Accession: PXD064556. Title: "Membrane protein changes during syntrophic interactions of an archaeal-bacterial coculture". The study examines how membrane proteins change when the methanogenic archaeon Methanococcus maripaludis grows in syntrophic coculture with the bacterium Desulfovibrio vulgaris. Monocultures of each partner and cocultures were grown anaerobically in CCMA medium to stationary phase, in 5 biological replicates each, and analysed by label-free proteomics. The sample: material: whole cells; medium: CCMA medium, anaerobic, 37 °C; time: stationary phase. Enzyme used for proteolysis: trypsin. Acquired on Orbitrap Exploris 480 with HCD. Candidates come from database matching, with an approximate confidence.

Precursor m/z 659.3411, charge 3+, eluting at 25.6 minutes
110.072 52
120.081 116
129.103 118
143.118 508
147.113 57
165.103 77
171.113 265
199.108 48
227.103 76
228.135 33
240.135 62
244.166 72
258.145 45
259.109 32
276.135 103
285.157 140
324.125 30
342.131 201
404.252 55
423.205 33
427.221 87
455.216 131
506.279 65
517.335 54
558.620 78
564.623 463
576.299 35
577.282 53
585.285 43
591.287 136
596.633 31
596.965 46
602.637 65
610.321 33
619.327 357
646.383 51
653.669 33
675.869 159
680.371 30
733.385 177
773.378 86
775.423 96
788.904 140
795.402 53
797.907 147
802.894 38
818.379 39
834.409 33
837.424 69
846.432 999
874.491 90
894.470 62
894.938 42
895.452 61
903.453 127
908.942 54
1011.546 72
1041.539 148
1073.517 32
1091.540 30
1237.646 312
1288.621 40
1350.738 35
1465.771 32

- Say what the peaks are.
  [(110.072, "imm(H)"), (129.103, "y(1)-H2O"), (143.118, "a(2)"), (147.113, "y(1)"), (171.113, "b(2)"), (199.108, "internal PE-CO"), (227.103, "internal PE"), (228.135, "internal LN"), (258.145, "y(2)-H2O"), (285.157, "b(3)"), (342.131, "internal PED"), (404.252, "y(3)"), (455.216, "internal PEDL"), (506.279, "y(8)++"), (517.335, "y(4)"), (564.623, "y(14)+++"), (602.637, "y(15)+++"), (610.321, "y(10)-H2O++"), (619.327, "y(10)++"), (646.383, "y(5)"), (653.669, "prec-NH3+++"), (675.869, "y(11)++"), (733.385, "y(12)++"), (775.423, "y(6)"), (788.904, "y(13)-H2O++"), (797.907, "y(13)++"), (837.424, "y(14)-H2O++"), (846.432, "y(14)++"), (874.491, "y(7)"), (894.938, "y(15)-NH3++"), (903.453, "y(15)++"), (1011.546, "y(8)"), (1237.646, "y(10)"), (1350.738, "y(11)"), (1465.771, "y(12)")]

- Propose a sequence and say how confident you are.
  GLNPEDLPEHVEELKEK (0.99)
Probably co-isolated: FQFVDIHGEPK (2+), giving y(2) 244.166, b(2) 276.135, b(3) 423.205, y(6) 680.371, y(7) 795.402, y(8) 894.470, y(9) 1041.539